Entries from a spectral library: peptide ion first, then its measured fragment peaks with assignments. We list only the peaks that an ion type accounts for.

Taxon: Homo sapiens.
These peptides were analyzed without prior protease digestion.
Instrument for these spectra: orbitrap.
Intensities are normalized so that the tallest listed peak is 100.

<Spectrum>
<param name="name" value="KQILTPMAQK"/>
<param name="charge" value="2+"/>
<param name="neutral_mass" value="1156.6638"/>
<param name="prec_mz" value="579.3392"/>
<MZ>84.045 84.082 86.097 101.072 101.108 129.103 147.113 239.151 240.134 257.161 346.208 370.243 574.302 675.350 788.430 901.518 1011.571 1029.569</MZ>
<height>23 76 24 10 18 100 21 24 28 10 13 8 68 31 49 96 23 10</height>
<label>"Q-17 immonium" "K-17 immonium" "L/I immonium" "Q immonium" "a1" "y1-18" "y1" "b2-18" "b2-17" "b2" "y3" "b3" "y5" "y6" "y7" "y8" "b9" "y9"</label>
</Spectrum>
Assignment confidence: near certain, 99%

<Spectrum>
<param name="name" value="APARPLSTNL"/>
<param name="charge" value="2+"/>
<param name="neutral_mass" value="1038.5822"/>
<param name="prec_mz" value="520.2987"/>
<MZ>74.061 86.097 87.056 132.102 141.103 169.098 228.136 229.119 246.146 396.236 578.382 606.374 675.395 693.405 776.440 794.455 871.501 908.499</MZ>
<height>6 100 21 24 16 10 3 10 14 8 3 9 3 14 10 25 6 18</height>
<label>"T immonium" "L/I immonium" "N immonium" "y1" "a2" "b2" "y2-18" "y2-17" "y2" "b4" "a6" "b6" "b7-18" "b7" "b8-18" "b8" "y8" "b9"</label>
</Spectrum>
Assignment confidence: near certain, 99%

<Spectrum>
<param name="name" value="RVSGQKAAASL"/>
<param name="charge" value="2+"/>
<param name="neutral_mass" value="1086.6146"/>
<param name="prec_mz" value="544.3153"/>
<MZ>84.082 86.097 132.102 201.124 219.134 230.114 256.177 290.172 342.214 426.738 528.289 656.384 699.428 709.410 727.421 798.461 841.501 869.495 928.532 938.515 956.526 1087.624</MZ>
<height>8 3 2 1 7 1 1 1 2 2 9 9 1 11 17 25 14 13 3 9 11 100</height>
<label>"K-17 immonium" "L/I immonium" "y1" "y2-18" "y2" "internal-AAS" "b2" "y3" "internal-KAAA" "b9-17(2+)" "b5" "b6" "a7" "b7-18" "b7" "b8" "a9" "b9" "a10" "b10-18" "b10" "parent"</label>
</Spectrum>
Assignment confidence: near certain, 99%